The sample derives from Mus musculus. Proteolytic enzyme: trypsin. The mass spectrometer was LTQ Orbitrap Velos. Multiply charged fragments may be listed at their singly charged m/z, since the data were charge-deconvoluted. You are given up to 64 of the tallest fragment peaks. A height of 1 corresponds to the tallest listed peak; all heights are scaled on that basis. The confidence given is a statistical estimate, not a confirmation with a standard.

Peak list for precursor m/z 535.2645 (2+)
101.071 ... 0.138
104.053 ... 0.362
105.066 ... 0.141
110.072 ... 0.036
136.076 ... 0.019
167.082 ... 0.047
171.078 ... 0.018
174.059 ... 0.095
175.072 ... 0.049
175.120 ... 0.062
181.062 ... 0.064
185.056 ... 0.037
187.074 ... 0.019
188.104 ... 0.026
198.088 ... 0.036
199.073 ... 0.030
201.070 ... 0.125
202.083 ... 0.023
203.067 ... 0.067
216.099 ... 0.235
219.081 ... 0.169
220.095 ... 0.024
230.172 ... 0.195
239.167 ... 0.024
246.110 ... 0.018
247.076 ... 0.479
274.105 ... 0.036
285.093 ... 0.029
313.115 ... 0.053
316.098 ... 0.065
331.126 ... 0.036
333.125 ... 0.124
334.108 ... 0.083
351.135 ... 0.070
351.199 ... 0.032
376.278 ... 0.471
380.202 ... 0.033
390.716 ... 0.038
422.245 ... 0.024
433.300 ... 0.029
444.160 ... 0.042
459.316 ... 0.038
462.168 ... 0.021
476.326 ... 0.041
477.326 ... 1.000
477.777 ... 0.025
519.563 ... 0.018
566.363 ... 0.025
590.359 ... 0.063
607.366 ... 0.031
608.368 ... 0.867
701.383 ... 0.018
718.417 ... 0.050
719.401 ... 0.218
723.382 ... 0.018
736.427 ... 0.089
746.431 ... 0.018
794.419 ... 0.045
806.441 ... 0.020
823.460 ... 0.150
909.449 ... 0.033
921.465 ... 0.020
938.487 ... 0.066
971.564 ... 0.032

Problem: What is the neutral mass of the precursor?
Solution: Result 1068.514 Da; calc: (m/z − 1.00728) × 2.

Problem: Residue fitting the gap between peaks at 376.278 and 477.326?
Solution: The gap equals 101.048 and corresponds to threonine (T), which has a residue mass of 101.048.

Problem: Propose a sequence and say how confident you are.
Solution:
* MDSQMTK(tmt) [0.99]

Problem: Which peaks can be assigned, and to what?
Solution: 101.071 = Q immonium | 104.053 = M immonium | 175.072 = int. DS-CO | 185.056 = int. DS-H2O | 188.104 = int. SQ-CO | 198.088 = int. SQ-H2O | 203.067 = int. DS | 216.099 = int. SQ | 219.081 = a2 | 230.172 = cleaved tag | 247.076 = b2 | 313.115 = int. DSQ-H2O | 316.098 = b3-H2O | 331.126 = int. DSQ | 334.108 = b3 | 376.278 = y1 | 444.160 = b4-H2O | 459.316 = y2-H2O | 462.168 = b4 | 477.326 = y2 | 590.359 = y3-H2O | 608.368 = y3 | 718.417 = y4-H2O | 719.401 = y4-NH3 | 736.427 = y4 | 823.460 = y5 | 921.465 = y6-NH3 | 938.487 = y6

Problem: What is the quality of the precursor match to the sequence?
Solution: Referenced to the computed m/z of 535.2646, the error is -0.2 ppm.

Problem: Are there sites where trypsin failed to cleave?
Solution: None present.

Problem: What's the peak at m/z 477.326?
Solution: The peak at m/z 477.326 is the ion y2, which here means the last 2 residues (TK), charge 1+.